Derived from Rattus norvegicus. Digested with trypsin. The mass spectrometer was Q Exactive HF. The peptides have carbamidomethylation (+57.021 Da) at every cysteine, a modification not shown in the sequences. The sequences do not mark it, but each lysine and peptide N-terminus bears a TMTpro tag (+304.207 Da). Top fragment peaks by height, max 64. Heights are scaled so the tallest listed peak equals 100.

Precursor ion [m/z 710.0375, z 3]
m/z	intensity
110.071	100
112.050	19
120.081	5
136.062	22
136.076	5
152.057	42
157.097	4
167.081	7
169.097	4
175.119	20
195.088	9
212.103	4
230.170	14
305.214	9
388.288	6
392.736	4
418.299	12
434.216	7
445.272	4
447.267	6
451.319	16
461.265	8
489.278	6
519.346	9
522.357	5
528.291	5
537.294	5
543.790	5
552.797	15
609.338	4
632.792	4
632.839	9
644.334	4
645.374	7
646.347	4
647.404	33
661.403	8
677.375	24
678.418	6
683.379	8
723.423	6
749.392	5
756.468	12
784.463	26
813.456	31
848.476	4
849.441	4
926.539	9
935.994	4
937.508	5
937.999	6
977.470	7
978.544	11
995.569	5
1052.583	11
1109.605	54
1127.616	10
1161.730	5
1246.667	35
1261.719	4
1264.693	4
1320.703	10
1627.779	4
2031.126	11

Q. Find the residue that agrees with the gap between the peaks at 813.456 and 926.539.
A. The distance between the peaks is 113.083, which fits the residue mass of leucine or isoleucine (L/I), 113.084.

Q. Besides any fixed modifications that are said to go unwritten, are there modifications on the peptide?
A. Yes, as follows: phosphorylation on S8.

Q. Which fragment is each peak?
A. 175.119 is y1+ | 813.456 is y7+ | 926.539 is y8+ | 418.299 is b1+ | 519.346 is b2+ | 647.404 is b3+ | 784.463 is b4+ | 392.736 is b4++ | 461.265 is b5++ | 978.544 is b6+ | 995.569 is y9-H3PO4+ | 1052.583 is y10-H3PO4+ | 1109.605 is y11-H3PO4+ | 1246.667 is y12-H3PO4+ | 552.797 is b8-H3PO4++ | 609.338 is b9-H3PO4++ | 756.468 is a4+ | 677.375 is p-H3PO4+++ | 195.088 is internal-HG | 212.103 is internal-PN | 110.071 is imm H | 305.214 is cleaved tag

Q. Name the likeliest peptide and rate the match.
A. LTQHHGGS[+79.9663]LPNVSQLR
Conf.: almost certain